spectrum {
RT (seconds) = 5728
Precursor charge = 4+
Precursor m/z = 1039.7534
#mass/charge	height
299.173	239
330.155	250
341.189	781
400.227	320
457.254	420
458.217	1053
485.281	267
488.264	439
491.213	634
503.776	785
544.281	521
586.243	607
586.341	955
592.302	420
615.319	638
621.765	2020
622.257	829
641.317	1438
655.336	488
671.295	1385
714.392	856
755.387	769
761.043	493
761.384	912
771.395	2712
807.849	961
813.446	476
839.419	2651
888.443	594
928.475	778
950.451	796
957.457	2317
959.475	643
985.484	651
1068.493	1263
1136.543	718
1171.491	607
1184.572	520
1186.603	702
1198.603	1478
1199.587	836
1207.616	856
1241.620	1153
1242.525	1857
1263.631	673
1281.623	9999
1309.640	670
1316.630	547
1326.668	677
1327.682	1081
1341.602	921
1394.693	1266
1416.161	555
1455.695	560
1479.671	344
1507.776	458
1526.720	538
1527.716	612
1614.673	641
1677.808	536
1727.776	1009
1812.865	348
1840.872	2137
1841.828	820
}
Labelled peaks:
- y3, 341.19
- y4, 488.26
- y6, 771.40
- y8, 957.46
- y10, 1198.60
- y11, 1326.67
- y12, 1455.70
- y13, 1526.72
- b4, 491.21
- b5, 622.26
- b14, 1677.81
- b14^2, 839.42
- b15^3, 592.30
- b20^3, 761.04
- b26^2, 1479.67
- y9-NH3, 1068.49
- y11-NH3, 1309.64
- y15-NH3, 1727.78
- b27-NH3^2, 1527.72
- internal LQG, 299.17
- y11+i, 1327.68
Best match: DLFDMKPFEDALRVPPPPQSMSMAEQLQGEPWFHGK
Match confidence: probable
Mods: none
Elemental formula: C188H279N47O54S3
Explained intensity: 31%
Bonds covered: 13 of 35
Source protein: SHC-transforming protein 1 (Shc1, P98083)
Residues: 453-488
Species: Mus musculus
Order taken from the database: D1-D4, K6-V14, P16-S20, M21-M23, L27-Q28, G29-E30, P31-W32, H34-K36

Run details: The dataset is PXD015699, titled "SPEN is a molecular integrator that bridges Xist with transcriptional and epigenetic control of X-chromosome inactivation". The origin of the sample is Mus musculus. Experimental condition: material: nuclear extract; extract: GFP-trap immunoprecipitate. Protease used: trypsin. Peptides were fragmented with HCD and the spectra were recorded on Q Exactive HF-X.